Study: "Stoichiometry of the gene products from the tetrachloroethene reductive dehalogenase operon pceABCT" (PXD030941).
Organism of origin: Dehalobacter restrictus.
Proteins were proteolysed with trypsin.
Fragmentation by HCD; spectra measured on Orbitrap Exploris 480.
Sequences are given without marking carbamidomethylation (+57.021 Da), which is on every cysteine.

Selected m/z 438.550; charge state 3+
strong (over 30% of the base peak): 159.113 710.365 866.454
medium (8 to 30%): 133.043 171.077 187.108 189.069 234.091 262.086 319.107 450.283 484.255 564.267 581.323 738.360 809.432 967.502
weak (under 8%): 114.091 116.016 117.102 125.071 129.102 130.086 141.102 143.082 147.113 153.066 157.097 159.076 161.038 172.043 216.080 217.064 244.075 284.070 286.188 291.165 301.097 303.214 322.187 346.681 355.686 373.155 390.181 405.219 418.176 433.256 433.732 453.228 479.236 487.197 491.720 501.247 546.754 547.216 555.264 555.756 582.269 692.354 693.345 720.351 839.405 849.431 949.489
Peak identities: 147.113 y1, 303.214 y2, 450.283 y3, 581.323 y4, 291.165 y4^2, 710.365 y5, 355.686 y5^2, 809.432 y6, 405.219 y6^2, 866.454 y7, 433.732 y7^2, 967.502 y8, 484.255 y8^2, 564.267 y9^2, 187.108 b2, 129.102 y1-18, 130.086 y1-17, 286.188 y2-17, 433.256 y3-17, 692.354 y5-18, 693.345 y5-17, 346.681 y5-18^2, 849.431 y7-17, 949.489 y8-18, 555.264 y9-18^2, 555.756 y9-17^2, 487.197 b5-18, 159.113 a2, 157.097 int(GV), 159.076 int(TG), 234.091 int(CT-28), 244.075 int(CT-18), 262.086 int(CT), 301.097 int(CTG-18), 319.107 int(CTG), 418.176 int(VCTG), 133.043 Imm-C(cam)
Sequences that fit:
- SVCTGVEMFRK (prob. 99%)
Modifications: only the fixed ones
Intensity explained: 81%
Bonds covered: 9 of 10
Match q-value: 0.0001
Protein match: Elongation factor Tu (tuf, A0A857DGL7)
Protein's organism: Dehalobacter restrictus